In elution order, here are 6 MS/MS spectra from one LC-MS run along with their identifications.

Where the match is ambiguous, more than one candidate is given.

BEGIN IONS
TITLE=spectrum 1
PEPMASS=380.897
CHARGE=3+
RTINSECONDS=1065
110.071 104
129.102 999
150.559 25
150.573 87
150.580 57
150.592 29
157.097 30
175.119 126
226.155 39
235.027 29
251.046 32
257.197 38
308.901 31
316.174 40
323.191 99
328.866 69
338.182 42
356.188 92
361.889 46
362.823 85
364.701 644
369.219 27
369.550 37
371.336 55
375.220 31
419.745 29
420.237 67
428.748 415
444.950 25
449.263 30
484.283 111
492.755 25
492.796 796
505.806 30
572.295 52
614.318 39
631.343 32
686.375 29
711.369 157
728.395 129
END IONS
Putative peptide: GVKKPHRYR, confident, 99%
Elemental formula: C51H85N19O11
Monoisotopic mass: 1139.6676 Da
Bonds covered: 7 of 8
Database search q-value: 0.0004
Identified fragments:
110.071: H immonium
129.102: a2
157.097: b2
175.119: y1
226.155: KP internal
257.197: a3
316.174: y4(2+)
328.866: y7(3+)
338.182: y2
356.188: y5-NH3(2+)
361.889: y8(3+)
364.701: y5(2+)
375.220: p-NH3(3+)
420.237: y6-NH3(2+)
428.748: y6(2+)
484.283: y7-NH3(2+)
492.796: y7(2+)
614.318: y4-NH3
631.343: y4
711.369: y5-NH3
728.395: y5

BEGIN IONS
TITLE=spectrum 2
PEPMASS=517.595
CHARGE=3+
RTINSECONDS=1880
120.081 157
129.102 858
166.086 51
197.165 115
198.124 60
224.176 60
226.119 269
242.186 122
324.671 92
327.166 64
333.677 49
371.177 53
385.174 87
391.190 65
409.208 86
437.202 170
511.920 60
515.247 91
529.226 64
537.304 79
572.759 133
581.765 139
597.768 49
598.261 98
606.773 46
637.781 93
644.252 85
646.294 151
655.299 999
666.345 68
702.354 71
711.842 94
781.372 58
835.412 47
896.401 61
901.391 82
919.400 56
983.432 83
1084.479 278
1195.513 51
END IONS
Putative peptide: KLPQTSDDEKKDF, confident, 99%
Elemental formula: C67H107N17O25
Monoisotopic mass: 1549.7624 Da
Bonds covered: 11 of 12
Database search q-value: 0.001
Protein match: SRA stem-loop-interacting RNA-binding protein, mitochondrial (SLIRP, Q9GZT3)
Position in protein: 97-109
Identified fragments:
120.081: F immonium
166.086: y1
198.124: PQ-CO internal
224.176: b2-H2O
226.119: PQ internal
242.186: b2
324.671: y5-H2O(2+)
327.166: PQT internal
333.677: y5(2+)
391.190: y6(2+)
409.208: y3
437.202: y11(3+)
511.920: p-NH3(3+)
529.226: PQTSD internal
537.304: y4
597.768: y10-H2O(2+)
598.261: y10-NH3(2+)
606.773: y10(2+)
644.252: PQTSDD internal
646.294: y11-H2O(2+)
655.299: y11(2+)
666.345: y5
711.842: y12(2+)
781.372: y6
896.401: y7
983.432: y8
1084.479: y9
1195.513: y10-NH3

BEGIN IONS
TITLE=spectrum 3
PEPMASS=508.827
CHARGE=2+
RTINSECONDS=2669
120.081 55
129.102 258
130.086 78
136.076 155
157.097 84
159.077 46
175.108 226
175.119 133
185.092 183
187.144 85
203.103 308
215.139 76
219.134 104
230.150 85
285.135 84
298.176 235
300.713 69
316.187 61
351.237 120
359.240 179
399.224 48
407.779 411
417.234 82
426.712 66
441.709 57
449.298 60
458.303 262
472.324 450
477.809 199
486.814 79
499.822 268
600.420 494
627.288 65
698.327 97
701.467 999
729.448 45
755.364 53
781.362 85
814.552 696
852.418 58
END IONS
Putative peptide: TTLTKIALR, confident, 99%
Elemental formula: C45H85N13O13
Monoisotopic mass: 1015.6390 Da
Bonds covered: 8 of 8
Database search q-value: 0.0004
Protein match: Coatomer subunit beta (COPB1, P53618)
Position in protein: 559-567
Identified fragments:
175.108: a2
175.119: y1
185.092: b2-H2O
187.144: TL-CO internal
203.103: b2
215.139: TL internal
230.150: TK internal
298.176: b3-H2O
300.713: y5(2+)
316.187: b3
351.237: y6(2+)
359.240: y3
399.224: b4-H2O
407.779: y7(2+)
417.234: b4
449.298: y8-H2O(2+)
458.303: y8(2+)
472.324: y4
499.822: p-H2O(2+)
600.420: y5
701.467: y6
729.448: b7
814.552: y7

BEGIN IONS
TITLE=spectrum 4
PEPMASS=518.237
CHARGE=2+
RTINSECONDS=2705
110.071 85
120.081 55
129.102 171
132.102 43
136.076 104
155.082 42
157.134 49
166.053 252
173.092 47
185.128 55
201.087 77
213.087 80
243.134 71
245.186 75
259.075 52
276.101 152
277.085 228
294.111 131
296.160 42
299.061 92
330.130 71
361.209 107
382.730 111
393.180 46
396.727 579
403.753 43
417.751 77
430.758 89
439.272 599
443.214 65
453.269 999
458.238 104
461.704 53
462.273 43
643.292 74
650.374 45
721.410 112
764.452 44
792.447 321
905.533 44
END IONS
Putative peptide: EALEEAVQM[Oxidation], confident, 99%
Elemental formula: C42H70N10O18S
Monoisotopic mass: 1034.4590 Da
Bonds covered: 5 of 8
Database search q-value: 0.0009
Protein match: Talin-1 (TLN1, Q9Y490)
Position in protein: 1794-1802
Identified fragments:
166.053: y1
173.092: a2
201.087: b2
276.101: y2-H2O
277.085: y2-NH3
294.111: y2
296.160: b3-H2O
393.180: y3
443.214: b4
643.292: b6
Probably co-isolated: HRDKLAAIL, charge 2, m/z 518.82; its peaks: y1 132.102, y2 245.186, b5 650.374, b6 721.410, b7 792.447, b8 905.533

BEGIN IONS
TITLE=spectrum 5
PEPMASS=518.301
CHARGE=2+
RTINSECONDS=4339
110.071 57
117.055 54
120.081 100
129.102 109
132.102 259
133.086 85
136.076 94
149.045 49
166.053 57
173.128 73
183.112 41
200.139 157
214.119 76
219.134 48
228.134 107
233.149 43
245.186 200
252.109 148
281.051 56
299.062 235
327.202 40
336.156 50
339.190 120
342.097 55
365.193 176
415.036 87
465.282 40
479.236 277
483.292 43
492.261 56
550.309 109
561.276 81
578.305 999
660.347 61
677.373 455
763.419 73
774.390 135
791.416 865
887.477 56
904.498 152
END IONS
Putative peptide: NHLNVVNLL, confident, 99%
Elemental formula: C46H78N14O13
Monoisotopic mass: 1034.5873 Da
Bonds covered: 7 of 8
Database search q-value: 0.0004
Protein match: Vascular endothelial growth factor receptor 3 (FLT4, P35916)
Position in protein: 905-913
Identified fragments:
110.071: H immonium
132.102: y1
200.139: LN-CO internal
214.119: NV internal
228.134: LN internal
245.186: y2
252.109: b2
327.202: LNV internal
339.190: b6(2+)
365.193: b3
479.236: b4
550.309: a5
561.276: b5-NH3
578.305: b5
660.347: b6-NH3
677.373: b6
763.419: a7
774.390: b7-NH3
791.416: b7
887.477: b8-NH3
904.498: b8

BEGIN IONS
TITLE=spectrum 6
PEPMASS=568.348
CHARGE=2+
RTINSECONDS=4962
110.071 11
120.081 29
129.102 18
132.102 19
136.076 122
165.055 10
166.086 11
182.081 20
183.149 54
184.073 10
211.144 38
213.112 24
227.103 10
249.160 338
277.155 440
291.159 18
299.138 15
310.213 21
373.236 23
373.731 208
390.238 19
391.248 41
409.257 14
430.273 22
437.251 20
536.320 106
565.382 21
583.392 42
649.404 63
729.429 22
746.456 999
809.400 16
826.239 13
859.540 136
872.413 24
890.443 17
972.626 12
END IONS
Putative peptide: YLIPIVVRY, confident, 99%
Elemental formula: C57H90N12O12
Monoisotopic mass: 1134.6801 Da
Bonds covered: 7 of 8
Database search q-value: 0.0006
Protein match: Putative serine/threonine-protein phosphatase 4 regulatory subunit 1-like (PPP4R1L, Q9P1A2)
Position in protein: 130-138
Identified fragments:
136.076: Y immonium
182.081: y1
183.149: IP-CO internal
211.144: IP internal
249.160: a2
277.155: b2
310.213: PIV internal
373.731: y6(2+)
390.238: b3
430.273: y7(2+)
437.251: y3
536.320: y4
565.382: PIVVR internal
649.404: y5
729.429: y6-NH3
746.456: y6
859.540: y7
972.626: y8

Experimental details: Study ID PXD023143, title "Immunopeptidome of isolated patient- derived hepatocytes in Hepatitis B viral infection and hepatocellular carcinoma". The sample was prepared from Homo sapiens. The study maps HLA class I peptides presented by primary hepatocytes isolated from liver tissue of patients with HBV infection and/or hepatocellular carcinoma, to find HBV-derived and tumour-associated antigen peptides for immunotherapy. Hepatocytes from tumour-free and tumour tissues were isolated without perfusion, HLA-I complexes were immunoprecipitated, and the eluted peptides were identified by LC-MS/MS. Conditions of this sample: extract: HLA-I bound peptides (immunoprecipitation). Proteolytic digestion was not part of the sample preparation. Measured on Orbitrap Fusion Lumos (HCD).